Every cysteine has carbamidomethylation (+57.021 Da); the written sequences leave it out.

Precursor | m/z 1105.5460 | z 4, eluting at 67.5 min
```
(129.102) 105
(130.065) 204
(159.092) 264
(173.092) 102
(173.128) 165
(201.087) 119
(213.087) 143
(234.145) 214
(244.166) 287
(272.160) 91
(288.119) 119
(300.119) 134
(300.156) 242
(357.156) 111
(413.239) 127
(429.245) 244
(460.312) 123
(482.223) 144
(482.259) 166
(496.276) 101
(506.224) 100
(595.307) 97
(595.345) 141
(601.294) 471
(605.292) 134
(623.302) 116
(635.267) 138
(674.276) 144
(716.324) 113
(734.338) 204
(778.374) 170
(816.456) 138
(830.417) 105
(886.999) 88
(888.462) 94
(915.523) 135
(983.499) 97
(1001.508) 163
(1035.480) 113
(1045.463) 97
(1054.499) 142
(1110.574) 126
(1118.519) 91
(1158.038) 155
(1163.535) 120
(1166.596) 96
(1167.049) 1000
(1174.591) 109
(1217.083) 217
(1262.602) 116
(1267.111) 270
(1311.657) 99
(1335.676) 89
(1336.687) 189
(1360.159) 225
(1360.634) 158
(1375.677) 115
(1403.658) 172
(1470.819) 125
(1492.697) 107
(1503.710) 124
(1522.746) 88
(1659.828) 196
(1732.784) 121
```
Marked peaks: 129.10 (y1-18) | 159.09 (imm(W)) | 173.09 (internal AT) | 213.09 (internal PD) | 244.17 (y2) | 272.16 (a3) | 288.12 (internal TDA) | 300.12 (internal PDS) | 300.16 (b3) | 413.24 (b4) | 429.25 (y4) | 496.28 (b5-18) | 595.35 (b6-18) | 601.29 (y6) | 623.30 (y11-17^2) | 674.28 (internal PEGQFD) | 716.32 (y7) | 778.37 (y20^3) | 830.42 (y14^2) | 983.50 (b10-18) | 1001.51 (b10) | 1035.48 (y9) | 1118.52 (y19^2) | 1158.04 (y20-18^2) | 1163.54 (y10) | 1167.05 (y20^2) | 1262.60 (y11) | 1267.11 (y22^2) | 1360.16 (y23^2) | 1375.68 (y12) | 1403.66 (y24^2) | 1503.71 (y26^2) | 1522.75 (y13) | 1659.83 (y14)
First choice: LGELTVTDATPDSLSLSWTVPEGQFDHFLVQYRN(deam)GDGQPK (highly likely)
Modifications: deamidation on N34
Formula: C197H296N50O66
Share of listed intensity explained: 61%
Protein: Tenascin-X (TNXB, P22105)
Taxon: Homo sapiens
Residues whose order the peaks leave open: L1-E3, T5-T10, P11-L14, S15-L16, T19-V20, E22-D26, Y32-R33, G35-D36, G37-Q38, P39-K40

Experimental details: The sample analysed here came from Homo sapiens. Recorded for this sample: clinical group: histologically normal; time: fetal; material: testis; extract: basic reversed-phase peptide fractionation; method: basic reversed-phase fractionation, LTQ Orbitrap Elite; fraction: 22. Digestion enzyme: trypsin. Ions fragmented via HCD.